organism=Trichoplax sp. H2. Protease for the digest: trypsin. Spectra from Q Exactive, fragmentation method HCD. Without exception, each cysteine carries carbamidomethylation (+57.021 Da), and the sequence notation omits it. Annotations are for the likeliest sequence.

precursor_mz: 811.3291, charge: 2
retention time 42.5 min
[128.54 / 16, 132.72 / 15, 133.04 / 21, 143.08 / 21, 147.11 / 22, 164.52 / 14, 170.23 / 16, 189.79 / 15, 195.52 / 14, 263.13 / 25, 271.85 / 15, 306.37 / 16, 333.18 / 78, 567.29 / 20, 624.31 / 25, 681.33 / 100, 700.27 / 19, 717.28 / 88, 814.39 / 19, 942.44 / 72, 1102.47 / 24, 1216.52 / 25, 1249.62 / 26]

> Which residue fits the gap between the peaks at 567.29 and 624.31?
The observed gap, 57.02, agrees with the residue mass of glycine (G), 57.02.

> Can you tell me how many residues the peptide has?
The peptide is 16 residues long.

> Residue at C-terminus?
That is lysine (K).

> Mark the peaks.
y1 +K 147.11, y3 +GE 333.18, y5 +PH 567.29, y6 +G 624.31, y7 +G 681.33, y10 +GGF 942.44, y11 +C 1102.47, y12 +N 1216.52, y14^2+ +GC 717.28, imm. C(cam) 133.04

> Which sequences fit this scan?
STGCNCGGFGGPHGEK
Assignment confidence: 99%

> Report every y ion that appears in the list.
y1, y3, y5, y6, y7, y10, y11, y12 and y14.

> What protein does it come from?
Amidohydrolase 3 domain-containing protein (TRIADDRAFT_62053, B3SCP8, Trichoplax adhaerens), residues 8 to 23.